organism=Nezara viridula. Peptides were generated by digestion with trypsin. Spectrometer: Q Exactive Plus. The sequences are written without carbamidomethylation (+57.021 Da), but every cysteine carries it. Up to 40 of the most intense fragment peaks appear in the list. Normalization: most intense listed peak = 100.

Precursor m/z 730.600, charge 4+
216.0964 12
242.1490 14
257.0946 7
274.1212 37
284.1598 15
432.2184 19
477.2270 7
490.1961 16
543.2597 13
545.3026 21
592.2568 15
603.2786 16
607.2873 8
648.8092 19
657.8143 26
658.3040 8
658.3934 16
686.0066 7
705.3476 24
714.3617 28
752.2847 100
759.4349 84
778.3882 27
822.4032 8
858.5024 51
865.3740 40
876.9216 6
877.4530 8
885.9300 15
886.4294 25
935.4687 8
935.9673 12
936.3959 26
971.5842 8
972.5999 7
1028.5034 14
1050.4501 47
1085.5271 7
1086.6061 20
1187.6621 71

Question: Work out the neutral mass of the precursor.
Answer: In daltons, 2918.371, from (m/z − 1.00728) × 4.

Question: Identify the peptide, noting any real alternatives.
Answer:
1) KHQGFMQDLQTLQSQVNAICDESNK, 99%

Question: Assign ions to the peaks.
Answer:
internal QS	216.0964
internal LQ	242.1490
y4	477.2270
b9^2	543.2597
y5	592.2568
b10^2	607.2873
b11-18^2	648.8092
b11^2	657.8143
b12-18^2	705.3476
b12^2	714.3617
y6	752.2847
b13^2	778.3882
y7	865.3740
b15-18^2	876.9216
b15^2	885.9300
b15^2 isotope	886.4294
b16^2	935.4687
b16^2 isotope	935.9673
y8	936.3959
y9	1050.4501
b9	1085.5271
Likely co-fragmented peptide: LCTDLVTLIQER (2+, m/z 730.89): b2 274.1212, y3 432.2184, b4 490.1961, y4 545.3026, b5 603.2786, y6 759.4349, y7 858.5024, y8 971.5842, y9 1086.6061, y10 1187.6621